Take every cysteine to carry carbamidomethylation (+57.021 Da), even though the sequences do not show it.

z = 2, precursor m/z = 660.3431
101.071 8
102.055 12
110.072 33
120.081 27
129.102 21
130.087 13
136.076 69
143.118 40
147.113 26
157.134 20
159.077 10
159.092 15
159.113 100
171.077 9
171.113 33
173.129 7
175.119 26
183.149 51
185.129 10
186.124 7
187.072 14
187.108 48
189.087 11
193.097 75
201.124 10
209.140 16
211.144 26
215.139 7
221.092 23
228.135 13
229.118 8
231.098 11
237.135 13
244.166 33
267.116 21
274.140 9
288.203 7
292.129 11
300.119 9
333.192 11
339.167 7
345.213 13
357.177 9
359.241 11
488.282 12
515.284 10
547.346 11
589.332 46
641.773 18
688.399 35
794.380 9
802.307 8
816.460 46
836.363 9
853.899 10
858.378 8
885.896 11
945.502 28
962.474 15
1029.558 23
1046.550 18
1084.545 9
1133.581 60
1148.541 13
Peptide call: SVSTEQVTEALR (0.99)
Modifications: none; Elemental formula: C54H94N16O22; Theoretical neutral mass: 1318.6729 Da; Precursor mass error: -0.9 ppm; Intensity explained: 35%; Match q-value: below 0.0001; Precursor neutral mass: 1318.672 Da; Residues the ladder does not order: S1-V2
Matched peaks: 159.11 (a2), 1133.58 (y10), 187.11 (b2), 589.33 (y5), 816.46 (y7), 688.40 (y6), 945.50 (y8), 175.12 (y1), 1046.55 (y9), 488.28 (y4), 102.06 (immonium E), 359.24 (y3), 274.14 (b3), 357.18 (b4-H2O), 101.07 (immonium Q), 288.20 (y2)

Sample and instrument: Source species: Cupriavidus necator H16. Conditions of this sample: strain: H16 (DSM 428); genome: GCA_000009285.2; material: whole cells; setting: chemostat steady state; medium: minimal medium, ammonium limitation (fructose carbon source); dilution rate: 0.25 per hour. The enzyme used for digestion was trypsin. Instrument = Q Exactive HF; fragmentation = HCD.